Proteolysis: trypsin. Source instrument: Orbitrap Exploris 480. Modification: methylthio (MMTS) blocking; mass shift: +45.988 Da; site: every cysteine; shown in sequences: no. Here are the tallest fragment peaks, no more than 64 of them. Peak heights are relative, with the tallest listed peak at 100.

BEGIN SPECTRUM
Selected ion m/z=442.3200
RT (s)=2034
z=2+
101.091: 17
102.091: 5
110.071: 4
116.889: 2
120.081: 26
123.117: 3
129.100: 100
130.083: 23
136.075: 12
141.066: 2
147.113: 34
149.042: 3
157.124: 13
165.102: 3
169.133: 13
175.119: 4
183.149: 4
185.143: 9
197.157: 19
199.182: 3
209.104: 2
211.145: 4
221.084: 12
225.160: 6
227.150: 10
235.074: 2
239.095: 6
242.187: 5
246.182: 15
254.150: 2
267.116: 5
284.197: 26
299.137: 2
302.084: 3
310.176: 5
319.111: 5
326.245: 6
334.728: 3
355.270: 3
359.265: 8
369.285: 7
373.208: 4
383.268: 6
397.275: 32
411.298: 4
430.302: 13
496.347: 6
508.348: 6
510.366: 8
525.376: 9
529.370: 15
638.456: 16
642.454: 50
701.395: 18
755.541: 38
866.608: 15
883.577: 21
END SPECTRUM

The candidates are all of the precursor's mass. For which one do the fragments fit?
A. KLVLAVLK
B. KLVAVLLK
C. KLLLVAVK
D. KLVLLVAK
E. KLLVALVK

Option E. Matched b and y ion counts: 7 for A, 4 for B, 8 for C, 5 for D and 11 for E.

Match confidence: near certain, 99%
Ion assignments: 147.113 [y1], 246.182 [y2], 359.265 [y3], 430.302 [y4], 529.370 [y5], 642.454 [y6], 755.541 [y7], 242.187 [b2], 355.270 [b3], 525.376 [b5], 638.456 [b6], 225.160 [b2-NH3], 508.348 [b5-NH3], 284.197 [internal-LVA], 326.245 [internal-LLV], 383.268 [internal-VALV]